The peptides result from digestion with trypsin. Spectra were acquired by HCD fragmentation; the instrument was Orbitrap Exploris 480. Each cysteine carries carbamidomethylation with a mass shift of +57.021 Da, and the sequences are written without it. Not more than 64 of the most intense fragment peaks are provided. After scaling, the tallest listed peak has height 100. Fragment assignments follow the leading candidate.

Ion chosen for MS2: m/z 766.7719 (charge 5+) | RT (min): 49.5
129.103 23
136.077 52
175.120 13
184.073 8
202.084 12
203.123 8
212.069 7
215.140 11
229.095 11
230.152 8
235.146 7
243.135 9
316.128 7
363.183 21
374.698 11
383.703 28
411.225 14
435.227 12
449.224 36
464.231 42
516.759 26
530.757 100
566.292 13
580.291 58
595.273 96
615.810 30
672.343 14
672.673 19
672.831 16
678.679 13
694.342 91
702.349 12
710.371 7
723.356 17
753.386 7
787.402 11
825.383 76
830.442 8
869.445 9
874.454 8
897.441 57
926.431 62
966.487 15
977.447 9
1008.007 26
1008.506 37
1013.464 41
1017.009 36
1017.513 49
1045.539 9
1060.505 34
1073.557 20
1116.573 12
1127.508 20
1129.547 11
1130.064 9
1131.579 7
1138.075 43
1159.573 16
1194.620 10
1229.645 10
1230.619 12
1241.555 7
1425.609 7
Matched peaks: y1 +R 175.120 | y3 +GM 363.183 | y4 +T 464.231 | y5 +M 595.273 | y6 +V 694.342 | y7 +M 825.383 | y8 +T 926.431 | y9 +S 1013.464 | y10 +N 1127.508 | y11 +N 1241.555 | b7^2 383.703 | b8 +M 897.441 | b8^2 449.224 | b9 +Y 1060.505 | b9^2 530.757 | b10 +V 1159.573 | b10^2 580.291 | b11 +A 1230.619 | b11^2 615.810 | b12^2 +N 672.831 | b13^2 +T 723.356 | b14^2 +K 787.402 | b18^2 966.487 | b19^2 +T 1017.009 | b20^2 +I 1073.557 | b21^2 +E 1138.075 | b22^2 +I 1194.620 | y13-17 1425.609 | b7-18^2 374.698 | b19-18^2 1008.007 | b19-17^2 1008.506 | a8 869.445 | a10 1131.579 | int. NS-18 184.073 | int. NS 202.084 | int. TI 215.140 | int. NN 229.095 | int. TK 230.152 | int. IE 243.135 | int. SNN 316.128 | imm Y 136.077 | b19^2 M+1 1017.513
Best hit: HRLNSTGMYVANTKPGGFTIEISNNNSTMVMTGMR, 99%
Mods: none
Formula: C160H261N49O52S4
Monoisotopic mass: 3828.8168 Da
Error: +1.6 ppm
Cleavages seen: 23 of 34
Measured neutral mass: 3828.823 Da
Order not fixed by the main ion series: H1-G7, P15-F18, S23-N24, G33-M34